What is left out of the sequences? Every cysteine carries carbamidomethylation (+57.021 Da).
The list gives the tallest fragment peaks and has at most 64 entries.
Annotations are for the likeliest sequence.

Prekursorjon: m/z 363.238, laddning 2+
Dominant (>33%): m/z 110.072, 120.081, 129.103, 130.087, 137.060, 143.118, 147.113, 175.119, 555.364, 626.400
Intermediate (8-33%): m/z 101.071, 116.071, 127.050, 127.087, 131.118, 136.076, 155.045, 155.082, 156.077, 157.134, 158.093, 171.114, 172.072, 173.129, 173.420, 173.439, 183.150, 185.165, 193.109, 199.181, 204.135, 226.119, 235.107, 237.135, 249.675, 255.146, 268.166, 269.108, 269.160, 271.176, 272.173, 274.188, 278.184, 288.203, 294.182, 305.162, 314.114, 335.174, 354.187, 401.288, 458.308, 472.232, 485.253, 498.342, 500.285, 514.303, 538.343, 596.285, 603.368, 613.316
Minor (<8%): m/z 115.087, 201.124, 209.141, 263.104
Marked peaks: y(1) +R (175.119); y(2) +L (288.203); y(3) +L (401.288); y(4) +G (458.308); y(5) +P (555.364); y(5)²⁺ (278.184); y(6) +A (626.400); b(2) +VA (171.114); b(3) +P (268.166); y(1)-NH3 (158.093); y(2)-NH3 (271.176); y(5)-NH3 (538.343); a(2) (143.118); int(APG) (226.119)
Match: VAPGLLR
Assignment confidence: secure
Other contenders: n/a
Calculated monoisotopic mass: 724.4596 Da; Share of listed intensity explained: 30%; Cleavages seen: 6 of 6; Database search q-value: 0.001; Order not fixed by the main ion series: none

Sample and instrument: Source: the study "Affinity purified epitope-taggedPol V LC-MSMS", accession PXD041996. The sample is from Arabidopsis thaliana. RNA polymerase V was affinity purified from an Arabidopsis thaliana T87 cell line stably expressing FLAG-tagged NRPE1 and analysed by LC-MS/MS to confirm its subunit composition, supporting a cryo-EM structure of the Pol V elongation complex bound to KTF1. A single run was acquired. The sample: strain: T87 cell line; material: cultured cells; genotype: stably expressing 3xFLAG-10xHis-NRPE1 and GFP; extract: anti-FLAG affinity purified Pol V complex; medium: JPL3 medium. Protease for the digest: trypsin. Spectra from Q Exactive, fragmentation method HCD.